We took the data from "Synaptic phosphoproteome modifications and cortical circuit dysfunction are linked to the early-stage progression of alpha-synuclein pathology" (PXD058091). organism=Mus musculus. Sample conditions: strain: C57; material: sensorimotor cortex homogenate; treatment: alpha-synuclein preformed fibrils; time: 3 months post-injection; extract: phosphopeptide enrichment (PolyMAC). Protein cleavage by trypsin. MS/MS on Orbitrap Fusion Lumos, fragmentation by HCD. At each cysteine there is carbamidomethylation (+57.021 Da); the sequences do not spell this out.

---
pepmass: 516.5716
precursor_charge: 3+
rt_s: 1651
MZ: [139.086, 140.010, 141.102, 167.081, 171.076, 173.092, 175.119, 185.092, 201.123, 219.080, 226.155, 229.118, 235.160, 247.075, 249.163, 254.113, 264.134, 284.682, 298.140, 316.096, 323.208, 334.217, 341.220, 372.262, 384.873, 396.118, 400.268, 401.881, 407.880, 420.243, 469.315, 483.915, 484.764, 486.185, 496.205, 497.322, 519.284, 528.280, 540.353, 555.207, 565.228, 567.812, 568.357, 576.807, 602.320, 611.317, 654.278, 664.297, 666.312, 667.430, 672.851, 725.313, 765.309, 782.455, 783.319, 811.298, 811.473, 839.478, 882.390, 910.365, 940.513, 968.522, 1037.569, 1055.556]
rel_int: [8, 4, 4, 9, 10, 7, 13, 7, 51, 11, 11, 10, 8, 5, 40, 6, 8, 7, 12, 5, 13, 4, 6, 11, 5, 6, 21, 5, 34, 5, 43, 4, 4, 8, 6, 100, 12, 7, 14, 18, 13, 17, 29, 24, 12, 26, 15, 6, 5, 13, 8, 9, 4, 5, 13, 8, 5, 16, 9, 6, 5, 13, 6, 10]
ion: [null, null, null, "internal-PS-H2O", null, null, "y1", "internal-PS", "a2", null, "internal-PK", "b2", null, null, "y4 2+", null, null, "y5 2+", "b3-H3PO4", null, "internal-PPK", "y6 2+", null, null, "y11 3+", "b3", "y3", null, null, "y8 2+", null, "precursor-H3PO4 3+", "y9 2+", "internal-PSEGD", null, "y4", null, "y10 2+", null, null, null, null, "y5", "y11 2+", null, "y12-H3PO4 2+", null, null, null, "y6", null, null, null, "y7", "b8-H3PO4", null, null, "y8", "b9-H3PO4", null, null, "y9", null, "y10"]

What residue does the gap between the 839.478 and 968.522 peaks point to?
The gap equals 129.044 and corresponds to glutamate (E), which has a residue mass of 129.043.

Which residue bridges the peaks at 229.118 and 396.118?
The spacing comes out at 167.000. That corresponds to serine (S) with phosphorylation, residue mass 166.998.

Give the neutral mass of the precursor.
1546.693 Da, from (m/z − 1.00728) × 3.

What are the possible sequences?
DLS(+79.97)PSEGDVAPPKR
Probability: 90%